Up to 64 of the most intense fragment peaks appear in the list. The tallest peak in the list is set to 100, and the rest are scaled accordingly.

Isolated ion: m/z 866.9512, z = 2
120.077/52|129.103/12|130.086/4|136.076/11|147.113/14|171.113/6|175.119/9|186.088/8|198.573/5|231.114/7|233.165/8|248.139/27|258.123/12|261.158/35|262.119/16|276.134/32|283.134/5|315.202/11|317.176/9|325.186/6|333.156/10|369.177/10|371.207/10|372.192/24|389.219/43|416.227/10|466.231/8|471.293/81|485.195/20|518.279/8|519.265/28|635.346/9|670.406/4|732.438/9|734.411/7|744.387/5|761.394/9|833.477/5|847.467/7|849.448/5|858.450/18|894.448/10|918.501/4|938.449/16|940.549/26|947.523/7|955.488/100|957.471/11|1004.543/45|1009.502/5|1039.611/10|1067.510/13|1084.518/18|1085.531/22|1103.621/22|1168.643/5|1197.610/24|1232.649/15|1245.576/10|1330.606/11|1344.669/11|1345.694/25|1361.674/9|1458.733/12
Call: QFLFLEPNASDPLNK
Confidence in the match: very high, 99%
Other candidates: none in contention
Molecular formula: C80H121N19O24 | Mass error: +2.7 ppm | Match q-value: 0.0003 | Observed mass: 1731.888 Da | Peptide ends: one end was not made by the enzyme
Ions assigned:
120.077/52 "unassigned"|129.103/12 "y1-18"|130.086/4 "y1-17"|136.076/11 "unassigned"|147.113/14 "y1"|171.113/6 "unassigned"|175.119/9 "unassigned"|186.088/8 "internal NA"|198.573/5 "unassigned"|231.114/7 "unassigned"|233.165/8 "unassigned"|248.139/27 "a2"|258.123/12 "b2-18"|261.158/35 "y2"|262.119/16 "unassigned"|276.134/32 "b2"|283.134/5 "unassigned"|315.202/11 "unassigned"|317.176/9 "unassigned"|325.186/6 "internal PLN"|333.156/10 "unassigned"|369.177/10 "unassigned"|371.207/10 "b3-18"|372.192/24 "b3-17"|389.219/43 "b3"|416.227/10 "unassigned"|466.231/8 "unassigned"|471.293/81 "y4"|485.195/20 "internal PNASD"|518.279/8 "b4-18"|519.265/28 "b4-17"|635.346/9 "unassigned"|670.406/4 "unassigned"|732.438/9 "unassigned"|734.411/7 "unassigned"|744.387/5 "y7"|761.394/9 "b6-17"|833.477/5 "unassigned"|847.467/7 "unassigned"|849.448/5 "unassigned"|858.450/18 "parent-17^2+"|894.448/10 "unassigned"|918.501/4 "unassigned"|938.449/16 "y9-17"|940.549/26 "unassigned"|947.523/7 "unassigned"|955.488/100 "y9"|957.471/11 "unassigned"|1004.543/45 "unassigned"|1009.502/5 "unassigned"|1039.611/10 "unassigned"|1067.510/13 "y10-17"|1084.518/18 "y10"|1085.531/22 "y10 isotope"|1103.621/22 "unassigned"|1168.643/5 "unassigned"|1197.610/24 "y11"|1232.649/15 "unassigned"|1245.576/10 "b11-17"|1330.606/11 "unassigned"|1344.669/11 "y12"|1345.694/25 "unassigned"|1361.674/9 "unassigned"|1458.733/12 "unassigned"

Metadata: Sample origin: Sordaria macrospora. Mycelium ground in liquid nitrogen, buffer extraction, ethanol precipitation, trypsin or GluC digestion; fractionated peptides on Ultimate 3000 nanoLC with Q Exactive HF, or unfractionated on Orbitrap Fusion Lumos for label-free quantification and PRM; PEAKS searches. Experimental condition: strain: R19027 (wild type); genotype: wild type; genome: PRJNA391581; material: mycelium; time: 7 days; medium: BMM liquid medium; method: trypsin digestion, pH 8. Cleavage enzyme: trypsin.